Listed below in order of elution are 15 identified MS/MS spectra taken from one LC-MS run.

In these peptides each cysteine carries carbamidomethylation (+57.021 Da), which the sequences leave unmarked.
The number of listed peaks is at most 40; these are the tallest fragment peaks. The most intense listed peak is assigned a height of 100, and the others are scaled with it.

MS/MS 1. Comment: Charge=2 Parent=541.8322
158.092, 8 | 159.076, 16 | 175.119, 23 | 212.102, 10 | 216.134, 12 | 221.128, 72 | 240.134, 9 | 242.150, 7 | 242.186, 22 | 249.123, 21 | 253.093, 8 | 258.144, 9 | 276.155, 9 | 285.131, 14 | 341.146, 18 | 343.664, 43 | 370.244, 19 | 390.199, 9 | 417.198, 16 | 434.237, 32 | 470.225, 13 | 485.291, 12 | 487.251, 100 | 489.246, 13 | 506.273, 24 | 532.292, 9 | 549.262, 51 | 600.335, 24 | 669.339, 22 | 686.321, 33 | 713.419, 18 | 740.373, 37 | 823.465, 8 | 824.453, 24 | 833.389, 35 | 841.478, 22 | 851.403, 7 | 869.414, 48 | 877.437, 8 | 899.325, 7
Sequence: LKQILPNEK
Conf.: 99%
Ion assignments:
158.092, 8 [?] | 159.076, 16 [?] | 175.119, 23 [?] | 212.102, 10 [?] | 216.134, 12 [?] | 221.128, 72 [?] | 240.134, 9 [?] | 242.150, 7 [?] | 242.186, 22 [b2] | 249.123, 21 [?] | 253.093, 8 [?] | 258.144, 9 [y2-H2O] | 276.155, 9 [y2] | 285.131, 14 [?] | 341.146, 18 [PNE internal] | 343.664, 43 [?] | 370.244, 19 [b3] | 390.199, 9 [y3] | 417.198, 16 [?] | 434.237, 32 [?] | 470.225, 13 [y4-NH3] | 485.291, 12 [y8++] | 487.251, 100 [y4] | 489.246, 13 [?] | 506.273, 24 [?] | 532.292, 9 [?] | 549.262, 51 [?] | 600.335, 24 [y5] | 669.339, 22 [?] | 686.321, 33 [?] | 713.419, 18 [y6] | 740.373, 37 [?] | 823.465, 8 [y7-H2O] | 824.453, 24 [y7-NH3] | 833.389, 35 [?] | 841.478, 22 [y7] | 851.403, 7 [?] | 869.414, 48 [?] | 877.437, 8 [?] | 899.325, 7 [?]
Likely also present: SKEAYPFSR [z=2] - y1 175.119, b2 216.134, y4 506.273, y5 669.339, y6 740.373, y7 869.414

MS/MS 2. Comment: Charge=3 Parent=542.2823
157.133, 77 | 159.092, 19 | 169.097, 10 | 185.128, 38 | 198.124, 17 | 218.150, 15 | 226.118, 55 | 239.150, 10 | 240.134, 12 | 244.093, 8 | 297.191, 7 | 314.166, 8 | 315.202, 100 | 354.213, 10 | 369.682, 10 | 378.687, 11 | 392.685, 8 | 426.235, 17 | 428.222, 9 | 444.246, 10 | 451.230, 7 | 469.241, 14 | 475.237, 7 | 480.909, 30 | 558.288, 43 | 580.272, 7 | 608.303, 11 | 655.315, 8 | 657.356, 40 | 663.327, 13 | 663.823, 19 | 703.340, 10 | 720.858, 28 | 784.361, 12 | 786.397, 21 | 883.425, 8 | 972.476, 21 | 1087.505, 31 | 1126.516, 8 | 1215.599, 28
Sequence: LAPQKDWEVNEPAK
Conf.: 99%
Ion assignments:
157.133, 77 [a2] | 159.092, 19 [imm(W)] | 169.097, 10 [AP internal] | 185.128, 38 [b2] | 198.124, 17 [PQ-CO internal] | 218.150, 15 [y2] | 226.118, 55 [PQ internal] | 239.150, 10 [?] | 240.134, 12 [?] | 244.093, 8 [NE internal] | 297.191, 7 [y3-H2O] | 314.166, 8 [?] | 315.202, 100 [y3] | 354.213, 10 [PQK internal] | 369.682, 10 [?] | 378.687, 11 [?] | 392.685, 8 [?] | 426.235, 17 [y4-H2O] | 428.222, 9 [?] | 444.246, 10 [y4] | 451.230, 7 [?] | 469.241, 14 [PQKD internal] | 475.237, 7 [?] | 480.909, 30 [y12+++] | 558.288, 43 [y5] | 580.272, 7 [?] | 608.303, 11 [y10++] | 655.315, 8 [PQKDW internal] | 657.356, 40 [y6] | 663.327, 13 [y11-H2O++] | 663.823, 19 [y11-NH3++] | 703.340, 10 [?] | 720.858, 28 [y12++] | 784.361, 12 [PQKDWE internal] | 786.397, 21 [y7] | 883.425, 8 [?] | 972.476, 21 [y8] | 1087.505, 31 [y9] | 1126.516, 8 [?] | 1215.599, 28 [y10]

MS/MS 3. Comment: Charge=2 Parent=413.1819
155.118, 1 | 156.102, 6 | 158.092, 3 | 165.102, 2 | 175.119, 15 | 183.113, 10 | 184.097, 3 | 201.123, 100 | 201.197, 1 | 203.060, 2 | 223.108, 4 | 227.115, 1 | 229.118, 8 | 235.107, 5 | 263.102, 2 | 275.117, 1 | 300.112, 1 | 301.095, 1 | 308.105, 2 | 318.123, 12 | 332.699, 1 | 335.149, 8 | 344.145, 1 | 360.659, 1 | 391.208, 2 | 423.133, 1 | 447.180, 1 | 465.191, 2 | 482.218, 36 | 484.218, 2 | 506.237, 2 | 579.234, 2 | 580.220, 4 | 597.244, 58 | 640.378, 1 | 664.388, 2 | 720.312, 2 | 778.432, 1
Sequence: FGDAEMR
Conf.: 85%
Ion assignments:
155.118, 1 [?] | 156.102, 6 [?] | 158.092, 3 [y1-NH3] | 165.102, 2 [?] | 175.119, 15 [y1] | 183.113, 10 [?] | 184.097, 3 [?] | 201.123, 100 [?] | 201.197, 1 [?] | 203.060, 2 [?] | 223.108, 4 [?] | 227.115, 1 [?] | 229.118, 8 [?] | 235.107, 5 [?] | 263.102, 2 [?] | 275.117, 1 [?] | 300.112, 1 [?] | 301.095, 1 [?] | 308.105, 2 [?] | 318.123, 12 [?] | 332.699, 1 [?] | 335.149, 8 [?] | 344.145, 1 [?] | 360.659, 1 [?] | 391.208, 2 [?] | 423.133, 1 [?] | 447.180, 1 [?] | 465.191, 2 [?] | 482.218, 36 [?] | 484.218, 2 [?] | 506.237, 2 [y4] | 579.234, 2 [?] | 580.220, 4 [?] | 597.244, 58 [?] | 640.378, 1 [?] | 664.388, 2 [?] | 720.312, 2 [?] | 778.432, 1 [?]

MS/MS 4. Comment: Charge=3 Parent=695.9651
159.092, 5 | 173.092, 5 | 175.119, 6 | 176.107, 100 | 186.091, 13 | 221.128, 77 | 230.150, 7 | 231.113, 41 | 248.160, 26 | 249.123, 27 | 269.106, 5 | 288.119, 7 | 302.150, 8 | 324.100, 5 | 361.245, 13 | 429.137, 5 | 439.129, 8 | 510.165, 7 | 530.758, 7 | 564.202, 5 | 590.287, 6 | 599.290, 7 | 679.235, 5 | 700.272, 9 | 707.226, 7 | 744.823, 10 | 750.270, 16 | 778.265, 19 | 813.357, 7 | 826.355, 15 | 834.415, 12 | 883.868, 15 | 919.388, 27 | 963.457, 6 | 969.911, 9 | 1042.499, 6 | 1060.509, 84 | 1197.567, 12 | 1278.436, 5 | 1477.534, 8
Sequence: FTADYCMHPEGGCAQLTK
Conf.: 99%
Ion assignments:
159.092, 5 [?] | 173.092, 5 [TA internal] | 175.119, 6 [?] | 176.107, 100 [?] | 186.091, 13 [?] | 221.128, 77 [a2] | 230.150, 7 [y2-H2O] | 231.113, 41 [b2-H2O] | 248.160, 26 [y2] | 249.123, 27 [b2] | 269.106, 5 [MH internal] | 288.119, 7 [TAD internal] | 302.150, 8 [b3-H2O] | 324.100, 5 [YC internal] | 361.245, 13 [y3] | 429.137, 5 [CMH internal] | 439.129, 8 [DYC internal] | 510.165, 7 [ADYC internal] | 530.758, 7 [y10++] | 564.202, 5 [?] | 590.287, 6 [y11-H2O++] | 599.290, 7 [y11++] | 679.235, 5 [?] | 700.272, 9 [?] | 707.226, 7 [?] | 744.823, 10 [y13++] | 750.270, 16 [?] | 778.265, 19 [?] | 813.357, 7 [?] | 826.355, 15 [y14++] | 834.415, 12 [y8] | 883.868, 15 [y15++] | 919.388, 27 [y16++] | 963.457, 6 [y9] | 969.911, 9 [y17++] | 1042.499, 6 [y10-H2O] | 1060.509, 84 [y10] | 1197.567, 12 [y11] | 1278.436, 5 [?] | 1477.534, 8 [?]

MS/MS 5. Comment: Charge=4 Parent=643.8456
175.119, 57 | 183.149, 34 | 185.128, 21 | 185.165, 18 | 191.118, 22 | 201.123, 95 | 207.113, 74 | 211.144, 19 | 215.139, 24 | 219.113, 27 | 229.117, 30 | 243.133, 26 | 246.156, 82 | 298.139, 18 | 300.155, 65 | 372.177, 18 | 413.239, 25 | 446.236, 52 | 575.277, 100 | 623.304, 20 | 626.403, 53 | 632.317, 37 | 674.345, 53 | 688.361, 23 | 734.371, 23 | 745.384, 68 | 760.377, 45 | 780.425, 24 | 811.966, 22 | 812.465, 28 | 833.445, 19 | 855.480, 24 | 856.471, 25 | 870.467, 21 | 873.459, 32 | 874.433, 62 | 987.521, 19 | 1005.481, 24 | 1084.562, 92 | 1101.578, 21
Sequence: AYKLEEVAADKAAKPLEAVEAEAR
Conf.: 90%
Ion assignments:
175.119, 57 [y1] | 183.149, 34 [PL-CO internal] | 185.128, 21 [?] | 185.165, 18 [?] | 191.118, 22 [?] | 201.123, 95 [EV-CO internal] | 207.113, 74 [a2] | 211.144, 19 [PL internal] | 215.139, 24 [LE-CO internal] | 219.113, 27 [?] | 229.117, 30 [EV internal] | 243.133, 26 [LE internal] | 246.156, 82 [y2] | 298.139, 18 [?] | 300.155, 65 [EVA internal] | 372.177, 18 [LEE internal] | 413.239, 25 [LEAV internal] | 446.236, 52 [y4] | 575.277, 100 [y5] | 623.304, 20 [?] | 626.403, 53 [?] | 632.317, 37 [?] | 674.345, 53 [y6] | 688.361, 23 [?] | 734.371, 23 [b6] | 745.384, 68 [y7] | 760.377, 45 [?] | 780.425, 24 [?] | 811.966, 22 [?] | 812.465, 28 [?] | 833.445, 19 [b7] | 855.480, 24 [?] | 856.471, 25 [?] | 870.467, 21 [y17++] | 873.459, 32 [?] | 874.433, 62 [y8] | 987.521, 19 [?] | 1005.481, 24 [?] | 1084.562, 92 [y10] | 1101.578, 21 [?]

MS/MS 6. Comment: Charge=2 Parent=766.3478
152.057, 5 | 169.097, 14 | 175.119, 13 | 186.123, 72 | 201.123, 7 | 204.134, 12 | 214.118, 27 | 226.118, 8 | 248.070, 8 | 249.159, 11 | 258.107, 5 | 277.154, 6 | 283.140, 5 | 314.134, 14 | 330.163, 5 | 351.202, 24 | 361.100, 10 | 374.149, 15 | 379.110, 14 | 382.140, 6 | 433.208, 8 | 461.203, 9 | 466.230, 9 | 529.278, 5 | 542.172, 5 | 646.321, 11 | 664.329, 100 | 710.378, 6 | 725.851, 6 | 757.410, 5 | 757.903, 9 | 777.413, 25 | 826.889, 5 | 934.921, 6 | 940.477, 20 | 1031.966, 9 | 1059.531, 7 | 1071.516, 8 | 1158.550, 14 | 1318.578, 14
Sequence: NVCSMYLPTDFGK
Conf.: 99%
Ion assignments:
152.057, 5 [?] | 169.097, 14 [?] | 175.119, 13 [?] | 186.123, 72 [a2] | 201.123, 7 [?] | 204.134, 12 [y2] | 214.118, 27 [b2] | 226.118, 8 [?] | 248.070, 8 [CS internal] | 249.159, 11 [YL-CO internal] | 258.107, 5 [?] | 277.154, 6 [YL internal] | 283.140, 5 [?] | 314.134, 14 [PTD internal] | 330.163, 5 [?] | 351.202, 24 [y3] | 361.100, 10 [CSM-H2O internal] | 374.149, 15 [b3] | 379.110, 14 [CSM internal] | 382.140, 6 [SMY internal] | 433.208, 8 [?] | 461.203, 9 [PTDF internal] | 466.230, 9 [y4] | 529.278, 5 [?] | 542.172, 5 [CSMY internal] | 646.321, 11 [y6-H2O] | 664.329, 100 [y6] | 710.378, 6 [?] | 725.851, 6 [?] | 757.410, 5 [?] | 757.903, 9 [?] | 777.413, 25 [y7] | 826.889, 5 [?] | 934.921, 6 [?] | 940.477, 20 [y8] | 1031.966, 9 [?] | 1059.531, 7 [?] | 1071.516, 8 [y9] | 1158.550, 14 [y10] | 1318.578, 14 [y11]

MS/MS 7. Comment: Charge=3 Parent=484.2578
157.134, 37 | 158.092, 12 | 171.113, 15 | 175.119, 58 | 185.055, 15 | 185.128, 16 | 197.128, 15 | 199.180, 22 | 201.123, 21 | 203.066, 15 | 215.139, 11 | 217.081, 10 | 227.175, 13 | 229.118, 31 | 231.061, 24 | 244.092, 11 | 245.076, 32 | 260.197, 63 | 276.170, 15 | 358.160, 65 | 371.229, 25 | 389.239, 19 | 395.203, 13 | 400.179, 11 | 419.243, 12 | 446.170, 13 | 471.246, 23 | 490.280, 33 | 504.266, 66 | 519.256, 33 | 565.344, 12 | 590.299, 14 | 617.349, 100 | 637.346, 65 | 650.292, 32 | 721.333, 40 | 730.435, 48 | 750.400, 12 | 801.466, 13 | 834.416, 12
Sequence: FKGADMALLDEIK
Conf.: 99%
Ion assignments:
157.134, 37 [AL-CO internal] | 158.092, 12 [b3-H2O++] | 171.113, 15 [?] | 175.119, 58 [?] | 185.055, 15 [?] | 185.128, 16 [AL internal] | 197.128, 15 [?] | 199.180, 22 [LL-CO internal] | 201.123, 21 [LD-CO internal] | 203.066, 15 [?] | 215.139, 11 [?] | 217.081, 10 [DE-CO internal] | 227.175, 13 [LL internal] | 229.118, 31 [LD internal] | 231.061, 24 [?] | 244.092, 11 [GAD internal] | 245.076, 32 [DE internal] | 260.197, 63 [y2] | 276.170, 15 [b2] | 358.160, 65 [LDE internal] | 371.229, 25 [y3-H2O] | 389.239, 19 [y3] | 395.203, 13 [?] | 400.179, 11 [?] | 419.243, 12 [?] | 446.170, 13 [?] | 471.246, 23 [LLDE internal] | 490.280, 33 [?] | 504.266, 66 [y4] | 519.256, 33 [b5] | 565.344, 12 [?] | 590.299, 14 [?] | 617.349, 100 [y5] | 637.346, 65 [?] | 650.292, 32 [b6] | 721.333, 40 [b7] | 730.435, 48 [y6] | 750.400, 12 [?] | 801.466, 13 [y7] | 834.416, 12 [b8]

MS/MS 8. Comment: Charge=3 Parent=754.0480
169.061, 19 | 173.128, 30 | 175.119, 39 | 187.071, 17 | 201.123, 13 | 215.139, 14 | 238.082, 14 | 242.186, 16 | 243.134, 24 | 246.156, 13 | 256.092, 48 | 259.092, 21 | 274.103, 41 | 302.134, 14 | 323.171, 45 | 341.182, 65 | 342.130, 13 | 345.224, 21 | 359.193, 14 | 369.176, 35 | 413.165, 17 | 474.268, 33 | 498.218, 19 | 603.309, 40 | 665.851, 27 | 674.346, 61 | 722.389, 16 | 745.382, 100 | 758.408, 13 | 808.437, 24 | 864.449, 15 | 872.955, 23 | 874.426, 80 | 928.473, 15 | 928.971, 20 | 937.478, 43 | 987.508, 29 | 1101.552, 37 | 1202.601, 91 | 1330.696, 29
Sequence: EGSIEETALKTNLEAAEEVAR
Conf.: 99%
Ion assignments:
169.061, 19 [b2-H2O] | 173.128, 30 [SI-CO internal] | 175.119, 39 [y1] | 187.071, 17 [b2] | 201.123, 13 [SI internal] | 215.139, 14 [IE-CO internal] | 238.082, 14 [?] | 242.186, 16 [LK internal] | 243.134, 24 [IE internal] | 246.156, 13 [y2] | 256.092, 48 [b3-H2O] | 259.092, 21 [EE internal] | 274.103, 41 [b3] | 302.134, 14 [ETA internal] | 323.171, 45 [?] | 341.182, 65 [?] | 342.130, 13 [?] | 345.224, 21 [y3] | 359.193, 14 [?] | 369.176, 35 [b4-H2O] | 413.165, 17 [?] | 474.268, 33 [y4] | 498.218, 19 [b5-H2O] | 603.309, 40 [y5] | 665.851, 27 [y12++] | 674.346, 61 [y6] | 722.389, 16 [y13++] | 745.382, 100 [y7] | 758.408, 13 [?] | 808.437, 24 [y15++] | 864.449, 15 [y16-NH3++] | 872.955, 23 [y16++] | 874.426, 80 [y8] | 928.473, 15 [y17-H2O++] | 928.971, 20 [y17-NH3++] | 937.478, 43 [y17++] | 987.508, 29 [y9] | 1101.552, 37 [y10] | 1202.601, 91 [y11] | 1330.696, 29 [y12]

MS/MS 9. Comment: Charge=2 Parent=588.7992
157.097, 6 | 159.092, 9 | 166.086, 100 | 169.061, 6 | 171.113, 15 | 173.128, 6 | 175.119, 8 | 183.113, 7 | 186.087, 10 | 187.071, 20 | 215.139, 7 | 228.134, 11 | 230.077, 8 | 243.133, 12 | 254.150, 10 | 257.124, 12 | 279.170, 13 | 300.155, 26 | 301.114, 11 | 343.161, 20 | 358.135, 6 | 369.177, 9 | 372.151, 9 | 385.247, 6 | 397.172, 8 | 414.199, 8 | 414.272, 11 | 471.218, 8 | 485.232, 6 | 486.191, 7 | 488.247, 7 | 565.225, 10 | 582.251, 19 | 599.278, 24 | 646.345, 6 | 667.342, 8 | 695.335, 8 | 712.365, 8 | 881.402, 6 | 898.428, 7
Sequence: LNDAGQIEGLF
Conf.: 98%
Ion assignments:
157.097, 6 [?] | 159.092, 9 [?] | 166.086, 100 [y1] | 169.061, 6 [?] | 171.113, 15 [GL internal] | 173.128, 6 [?] | 175.119, 8 [?] | 183.113, 7 [?] | 186.087, 10 [GQ internal] | 187.071, 20 [DA internal] | 215.139, 7 [IE-CO internal] | 228.134, 11 [b2] | 230.077, 8 [ND internal] | 243.133, 12 [IE internal] | 254.150, 10 [?] | 257.124, 12 [AGQ internal] | 279.170, 13 [y2] | 300.155, 26 [IEG internal] | 301.114, 11 [NDA internal] | 343.161, 20 [b3] | 358.135, 6 [NDAG internal] | 369.177, 9 [?] | 372.151, 9 [DAGQ internal] | 385.247, 6 [?] | 397.172, 8 [b4-NH3] | 414.199, 8 [b4] | 414.272, 11 [?] | 471.218, 8 [b5] | 485.232, 6 [?] | 486.191, 7 [?] | 488.247, 7 [?] | 565.225, 10 [?] | 582.251, 19 [b6-NH3] | 599.278, 24 [b6] | 646.345, 6 [?] | 667.342, 8 [?] | 695.335, 8 [b7-NH3] | 712.365, 8 [b7] | 881.402, 6 [b9-NH3] | 898.428, 7 [b9]

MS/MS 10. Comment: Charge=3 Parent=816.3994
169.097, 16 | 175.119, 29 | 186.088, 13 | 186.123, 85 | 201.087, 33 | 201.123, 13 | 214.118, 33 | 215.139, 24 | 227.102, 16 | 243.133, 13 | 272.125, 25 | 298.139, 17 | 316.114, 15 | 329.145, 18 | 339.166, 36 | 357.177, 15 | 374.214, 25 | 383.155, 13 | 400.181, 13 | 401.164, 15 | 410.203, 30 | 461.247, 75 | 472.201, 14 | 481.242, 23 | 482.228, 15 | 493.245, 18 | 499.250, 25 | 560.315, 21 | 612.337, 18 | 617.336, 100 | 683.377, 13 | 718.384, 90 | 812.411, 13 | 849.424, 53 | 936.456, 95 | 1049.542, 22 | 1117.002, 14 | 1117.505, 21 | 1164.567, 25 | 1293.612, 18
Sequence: ELNAALAEAEAAEDLSMTGVSAQR
Conf.: 90%
Ion assignments:
169.097, 16 [?] | 175.119, 29 [y1] | 186.088, 13 [NA internal] | 186.123, 85 [?] | 201.087, 33 [AE internal] | 201.123, 13 [LS internal] | 214.118, 33 [?] | 215.139, 24 [a2] | 227.102, 16 [?] | 243.133, 13 [b2] | 272.125, 25 [AEA internal] | 298.139, 17 [?] | 316.114, 15 [AED internal] | 329.145, 18 [?] | 339.166, 36 [b3-H2O] | 357.177, 15 [b3] | 374.214, 25 [y3] | 383.155, 13 [?] | 400.181, 13 [?] | 401.164, 15 [AEAE internal] | 410.203, 30 [b4-H2O] | 461.247, 75 [y4] | 472.201, 14 [?] | 481.242, 23 [b5-H2O] | 482.228, 15 [b5-NH3] | 493.245, 18 [?] | 499.250, 25 [b5] | 560.315, 21 [y5] | 612.337, 18 [b6] | 617.336, 100 [y6] | 683.377, 13 [b7] | 718.384, 90 [y7] | 812.411, 13 [b8] | 849.424, 53 [y8] | 936.456, 95 [y9] | 1049.542, 22 [y10] | 1117.002, 14 [?] | 1117.505, 21 [?] | 1164.567, 25 [y11] | 1293.612, 18 [y12]

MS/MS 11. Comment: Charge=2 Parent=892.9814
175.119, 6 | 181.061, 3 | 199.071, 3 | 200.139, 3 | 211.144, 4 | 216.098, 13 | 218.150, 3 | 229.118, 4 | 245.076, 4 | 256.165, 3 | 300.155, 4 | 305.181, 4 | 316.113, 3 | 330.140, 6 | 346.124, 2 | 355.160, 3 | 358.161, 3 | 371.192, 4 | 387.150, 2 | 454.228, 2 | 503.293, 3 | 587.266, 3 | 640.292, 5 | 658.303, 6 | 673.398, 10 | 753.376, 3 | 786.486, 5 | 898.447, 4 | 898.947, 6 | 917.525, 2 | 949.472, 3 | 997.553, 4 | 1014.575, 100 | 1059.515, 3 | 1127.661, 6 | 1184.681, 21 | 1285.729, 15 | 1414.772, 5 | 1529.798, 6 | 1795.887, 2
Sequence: AALDETGLPMLGLNTIR
Conf.: 99%
Ion assignments:
175.119, 6 [y1] | 181.061, 3 [?] | 199.071, 3 [?] | 200.139, 3 [?] | 211.144, 4 [LP internal] | 216.098, 13 [NT internal] | 218.150, 3 [?] | 229.118, 4 [LD internal] | 245.076, 4 [DE internal] | 256.165, 3 [b3] | 300.155, 4 [ALD internal] | 305.181, 4 [?] | 316.113, 3 [?] | 330.140, 6 [?] | 346.124, 2 [DET internal] | 355.160, 3 [?] | 358.161, 3 [LDE internal] | 371.192, 4 [b4] | 387.150, 2 [?] | 454.228, 2 [?] | 503.293, 3 [y4] | 587.266, 3 [?] | 640.292, 5 [b7-H2O] | 658.303, 6 [b7] | 673.398, 10 [y6] | 753.376, 3 [b8-H2O] | 786.486, 5 [y7] | 898.447, 4 [?] | 898.947, 6 [?] | 917.525, 2 [y8] | 949.472, 3 [?] | 997.553, 4 [y9-NH3] | 1014.575, 100 [y9] | 1059.515, 3 [?] | 1127.661, 6 [y10] | 1184.681, 21 [y11] | 1285.729, 15 [y12] | 1414.772, 5 [y13] | 1529.798, 6 [y14] | 1795.887, 2 [?]

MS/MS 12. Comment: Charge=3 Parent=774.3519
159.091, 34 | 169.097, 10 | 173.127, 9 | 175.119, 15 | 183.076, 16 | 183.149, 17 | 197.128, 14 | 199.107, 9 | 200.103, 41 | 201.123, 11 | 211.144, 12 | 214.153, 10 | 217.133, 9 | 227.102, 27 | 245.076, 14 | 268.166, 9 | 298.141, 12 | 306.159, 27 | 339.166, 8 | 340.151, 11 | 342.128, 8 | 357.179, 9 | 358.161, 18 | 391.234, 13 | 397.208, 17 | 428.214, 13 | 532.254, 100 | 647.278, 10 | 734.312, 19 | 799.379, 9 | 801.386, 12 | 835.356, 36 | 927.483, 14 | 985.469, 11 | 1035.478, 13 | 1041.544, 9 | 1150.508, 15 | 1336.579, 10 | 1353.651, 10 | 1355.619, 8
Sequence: AQLDPEMSLWDSLTSDPEMR
Conf.: 99%
Ion assignments:
159.091, 34 [imm(W)] | 169.097, 10 [?] | 173.127, 9 [SL-CO internal] | 175.119, 15 [y1] | 183.076, 16 [b2-NH3] | 183.149, 17 [?] | 197.128, 14 [?] | 199.107, 9 [PE-CO internal] | 200.103, 41 [b2] | 201.123, 11 [SL internal] | 211.144, 12 [?] | 214.153, 10 [?] | 217.133, 9 [?] | 227.102, 27 [PE internal] | 245.076, 14 [?] | 268.166, 9 [?] | 298.141, 12 [?] | 306.159, 27 [y2] | 339.166, 8 [?] | 340.151, 11 [?] | 342.128, 8 [DPE internal] | 357.179, 9 [QLD internal] | 358.161, 18 [?] | 391.234, 13 [?] | 397.208, 17 [?] | 428.214, 13 [b4] | 532.254, 100 [y4] | 647.278, 10 [y5] | 734.312, 19 [y6] | 799.379, 9 [?] | 801.386, 12 [?] | 835.356, 36 [y7] | 927.483, 14 [?] | 985.469, 11 [b9] | 1035.478, 13 [y9] | 1041.544, 9 [?] | 1150.508, 15 [y10] | 1336.579, 10 [y11] | 1353.651, 10 [?] | 1355.619, 8 [?]

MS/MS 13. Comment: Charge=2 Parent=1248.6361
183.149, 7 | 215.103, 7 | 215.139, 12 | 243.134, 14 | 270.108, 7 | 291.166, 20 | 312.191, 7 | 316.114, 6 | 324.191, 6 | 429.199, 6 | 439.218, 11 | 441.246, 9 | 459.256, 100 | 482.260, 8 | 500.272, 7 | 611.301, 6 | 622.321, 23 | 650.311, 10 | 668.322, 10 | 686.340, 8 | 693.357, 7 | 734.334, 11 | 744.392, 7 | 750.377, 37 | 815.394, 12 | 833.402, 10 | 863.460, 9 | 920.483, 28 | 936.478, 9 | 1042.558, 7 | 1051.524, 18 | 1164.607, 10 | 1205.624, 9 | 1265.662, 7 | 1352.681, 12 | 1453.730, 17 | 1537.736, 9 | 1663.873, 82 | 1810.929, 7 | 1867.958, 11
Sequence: ELVDATGFPITSTLMGLGAYPASGK
Conf.: 99%
Ion assignments:
183.149, 7 [?] | 215.103, 7 [VD internal] | 215.139, 12 [a2] | 243.134, 14 [b2] | 270.108, 7 [?] | 291.166, 20 [y3] | 312.191, 7 [PIT internal] | 316.114, 6 [?] | 324.191, 6 [b3-H2O] | 429.199, 6 [?] | 439.218, 11 [b4-H2O] | 441.246, 9 [y5-H2O] | 459.256, 100 [y5] | 482.260, 8 [?] | 500.272, 7 [PITST internal] | 611.301, 6 [b6-H2O] | 622.321, 23 [y6] | 650.311, 10 [?] | 668.322, 10 [b7-H2O] | 686.340, 8 [b7] | 693.357, 7 [y7] | 734.334, 11 [?] | 744.392, 7 [?] | 750.377, 37 [y8] | 815.394, 12 [b8-H2O] | 833.402, 10 [b8] | 863.460, 9 [y9] | 920.483, 28 [y10] | 936.478, 9 [?] | 1042.558, 7 [?] | 1051.524, 18 [y11] | 1164.607, 10 [y12] | 1205.624, 9 [?] | 1265.662, 7 [y13] | 1352.681, 12 [y14] | 1453.730, 17 [y15] | 1537.736, 9 [?] | 1663.873, 82 [y17] | 1810.929, 7 [y18] | 1867.958, 11 [y19]

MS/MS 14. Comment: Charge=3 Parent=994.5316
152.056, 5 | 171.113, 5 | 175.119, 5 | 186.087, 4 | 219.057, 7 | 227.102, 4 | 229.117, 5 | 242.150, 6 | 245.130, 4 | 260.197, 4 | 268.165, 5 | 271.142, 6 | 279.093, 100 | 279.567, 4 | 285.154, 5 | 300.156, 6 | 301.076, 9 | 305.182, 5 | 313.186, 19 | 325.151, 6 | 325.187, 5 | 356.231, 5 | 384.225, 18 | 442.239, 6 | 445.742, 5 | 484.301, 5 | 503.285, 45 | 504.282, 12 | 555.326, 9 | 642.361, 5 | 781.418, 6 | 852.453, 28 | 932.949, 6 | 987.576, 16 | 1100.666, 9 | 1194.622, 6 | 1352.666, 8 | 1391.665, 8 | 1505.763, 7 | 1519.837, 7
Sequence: VRADLPEAPLMGNVDATMLSQALTNLIK
Conf.: 90%
Ion assignments:
152.056, 5 [?] | 171.113, 5 [?] | 175.119, 5 [?] | 186.087, 4 [?] | 219.057, 7 [?] | 227.102, 4 [?] | 229.117, 5 [?] | 242.150, 6 [?] | 245.130, 4 [?] | 260.197, 4 [y2] | 268.165, 5 [?] | 271.142, 6 [?] | 279.093, 100 [?] | 279.567, 4 [?] | 285.154, 5 [?] | 300.156, 6 [?] | 301.076, 9 [?] | 305.182, 5 [?] | 313.186, 19 [?] | 325.151, 6 [?] | 325.187, 5 [?] | 356.231, 5 [?] | 384.225, 18 [?] | 442.239, 6 [b4] | 445.742, 5 [?] | 484.301, 5 [?] | 503.285, 45 [?] | 504.282, 12 [?] | 555.326, 9 [b5] | 642.361, 5 [?] | 781.418, 6 [b7] | 852.453, 28 [b8] | 932.949, 6 [b18-NH3++] | 987.576, 16 [y9] | 1100.666, 9 [y10] | 1194.622, 6 [?] | 1352.666, 8 [?] | 1391.665, 8 [?] | 1505.763, 7 [?] | 1519.837, 7 [?]

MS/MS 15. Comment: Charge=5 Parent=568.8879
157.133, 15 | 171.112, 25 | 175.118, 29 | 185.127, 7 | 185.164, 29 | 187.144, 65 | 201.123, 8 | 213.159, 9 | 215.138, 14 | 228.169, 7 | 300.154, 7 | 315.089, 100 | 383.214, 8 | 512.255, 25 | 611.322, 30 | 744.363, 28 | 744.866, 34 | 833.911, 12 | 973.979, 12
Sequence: GIEMVKPGNTFGDIGHAIQTYVEAHR
Conf.: 90%
Ion assignments:
157.133, 15 [?] | 171.112, 25 [b2] | 175.118, 29 [y1] | 185.127, 7 [?] | 185.164, 29 [?] | 187.144, 65 [?] | 201.123, 8 [?] | 213.159, 9 [?] | 215.138, 14 [?] | 228.169, 7 [?] | 300.154, 7 [b3] | 315.089, 100 [?] | 383.214, 8 [y3] | 512.255, 25 [y4] | 611.322, 30 [y5] | 744.363, 28 [?] | 744.866, 34 [?] | 833.911, 12 [y15++] | 973.979, 12 [?]

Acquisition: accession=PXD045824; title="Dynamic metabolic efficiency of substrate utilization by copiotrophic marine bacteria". Species in the dataset: Alteromonas macleodii and Ruegeria pomeroyi DSS-3. Digestion enzyme: trypsin. The instrument in this experiment was Orbitrap Fusion.